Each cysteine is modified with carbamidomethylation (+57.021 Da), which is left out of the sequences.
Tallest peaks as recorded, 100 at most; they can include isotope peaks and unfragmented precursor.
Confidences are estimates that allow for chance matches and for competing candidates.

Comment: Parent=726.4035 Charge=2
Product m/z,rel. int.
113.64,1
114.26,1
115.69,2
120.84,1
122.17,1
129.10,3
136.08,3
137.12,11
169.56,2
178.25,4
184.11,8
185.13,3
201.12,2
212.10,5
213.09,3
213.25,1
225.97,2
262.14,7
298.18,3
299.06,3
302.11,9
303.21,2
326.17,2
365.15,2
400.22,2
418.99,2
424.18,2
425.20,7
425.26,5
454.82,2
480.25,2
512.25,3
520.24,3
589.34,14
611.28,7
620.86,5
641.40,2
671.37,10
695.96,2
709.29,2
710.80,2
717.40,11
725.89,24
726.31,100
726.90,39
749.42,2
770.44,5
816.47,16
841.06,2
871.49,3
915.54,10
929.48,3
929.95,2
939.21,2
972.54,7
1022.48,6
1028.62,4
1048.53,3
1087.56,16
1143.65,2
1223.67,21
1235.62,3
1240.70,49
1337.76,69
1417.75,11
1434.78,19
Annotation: y1 = 185.13 | y5 = 589.34 | y6 = 717.40 | y7 = 816.47 | y8 = 915.54 | y9 = 1028.62 | y10 = 1143.65 | y11 = 1240.70 | y11 2+ = 620.86 | y12 = 1337.76 | b2 = 212.10 | b4 = 424.18 | y11-NH3 = 1223.67 | b5-NH3 = 520.24 | a2 = 184.11 | PD internal = 213.09 | PDI internal = 326.17
What it could be: {"NPPDIVVQPGHIR(+10.01)": "high, 99%"}
PTMs: a heavy SILAC label on R13 | Elemental formula: C58[13C]6H104N16[15N]4O18 | Theoretical neutral mass: 1450.7920 Da | Bonds covered: 9 of 12 | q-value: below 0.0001 | From protein: Myelin protein zero-like protein 1 (MPZL1, O95297) | Position in protein: 139-151 | Species: Homo sapiens | Precursor neutral mass: 1450.792 Da | Residues the ladder does not order: P9-I12

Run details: The biological source of the sample is Homo sapiens. Jurkat-PD-1-OST cells mixed with SILAC heavy (Lys8/Arg10) Raji cells plus SEE, lysed in n-dodecyl-β-maltoside, Strep-Tactin affinity purification, trypsin digestion; Orbitrap Fusion Lumos HCD data-dependent acquisition. The proteins had been digested by trypsin. Run on Orbitrap Fusion Lumos. Fragment m/z values are singly charged equivalents where a charge could be assigned, and as recorded otherwise.